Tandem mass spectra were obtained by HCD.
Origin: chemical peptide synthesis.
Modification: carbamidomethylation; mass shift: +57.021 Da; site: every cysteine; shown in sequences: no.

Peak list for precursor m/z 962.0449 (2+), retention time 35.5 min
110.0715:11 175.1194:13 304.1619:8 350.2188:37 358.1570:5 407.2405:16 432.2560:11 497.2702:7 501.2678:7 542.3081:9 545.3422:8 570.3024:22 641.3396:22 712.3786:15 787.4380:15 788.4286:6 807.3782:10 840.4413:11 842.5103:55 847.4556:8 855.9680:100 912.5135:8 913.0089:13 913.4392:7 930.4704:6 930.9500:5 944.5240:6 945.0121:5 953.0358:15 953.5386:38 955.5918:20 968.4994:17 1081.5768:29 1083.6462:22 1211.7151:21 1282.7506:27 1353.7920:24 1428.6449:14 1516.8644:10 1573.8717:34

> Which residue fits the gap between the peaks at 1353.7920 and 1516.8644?
Gap 163.0724: tyrosine (Y), residue mass 163.0633.

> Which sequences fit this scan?
VLHGYAAQQLPSLLKER
Probability correct: 0.99
Other contenders: none

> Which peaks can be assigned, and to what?
Imm-H (110.0715), y1 (175.1194), y2 (304.1619), b3 (350.2188), b4 (407.2405), y3 (432.2560), a5 (542.3081), y4 (545.3422), b5 (570.3024), b6 (641.3396), b7 (712.3786), y14 2+ (787.4380), b8 (840.4413), y7 (842.5103), y15-NH3 2+ (847.4556), y15 2+ (855.9680), y16 2+ (912.5135), y16 2+ iso1 (913.0089), prec-H2O 2+ (953.0358), prec-NH3 2+ (953.5386), y8 (955.5918), b9 (968.4994), b10 (1081.5768), y9 (1083.6462), y10 (1211.7151), y11 (1282.7506), y12 (1353.7920), y13 (1516.8644), y14 (1573.8717)

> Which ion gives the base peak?
The signal at m/z 855.9680 is annotated y15 2+: the last 15 residues (HGYAAQQLPSLLKER), charge 2+.

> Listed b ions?
b3, b4, b5, b6, b7, b8, b9 and b10.

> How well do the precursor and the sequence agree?
A theoretical m/z of 962.0442 puts the error at +0.8 ppm.